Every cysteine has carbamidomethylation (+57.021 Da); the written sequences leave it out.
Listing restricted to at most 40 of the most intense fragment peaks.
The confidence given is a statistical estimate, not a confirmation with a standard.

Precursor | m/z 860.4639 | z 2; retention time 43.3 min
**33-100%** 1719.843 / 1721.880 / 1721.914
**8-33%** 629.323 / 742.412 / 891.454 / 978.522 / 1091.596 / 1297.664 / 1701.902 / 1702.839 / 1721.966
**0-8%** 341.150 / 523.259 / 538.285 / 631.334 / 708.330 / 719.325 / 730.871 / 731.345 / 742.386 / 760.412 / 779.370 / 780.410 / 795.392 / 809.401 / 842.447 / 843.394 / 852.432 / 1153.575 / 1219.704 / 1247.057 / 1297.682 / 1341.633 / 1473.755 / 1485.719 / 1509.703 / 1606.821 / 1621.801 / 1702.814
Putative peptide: LSNGEKLPTLEDYLK (very high, 99%)
Precursor mass error: +2.4 ppm
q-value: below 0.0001
Stretches of unproven order: N3-E5, P8-T9, L10-E11, L14-K15
Matched peaks: {"y4": 538.285, "y6": 780.410, "y8": 978.522, "y9": 1091.596, "y10": 1219.704, "y13++": 760.412, "y14": 1606.821, "b6": 629.323, "b7": 742.412, "b12": 1297.664, "b13++": 730.871, "y14-NH3++": 795.392, "PTLEDY internal": 719.325}
Apparently also in the isolation window: MDMSTGGFLAGQMGSTK, charge 2, m/z 859.89; its peaks: y5 523.259, y7 708.330, y8 779.370, y12 1153.575

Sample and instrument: The sample material stems from Chryseobacterium nematophagum. Conditions of this sample: material: culture supernatant (secreted proteins); time: overnight culture; extract: TCA precipitation. The proteins had been digested by trypsin. The mass spectrometer was timsTOF HT.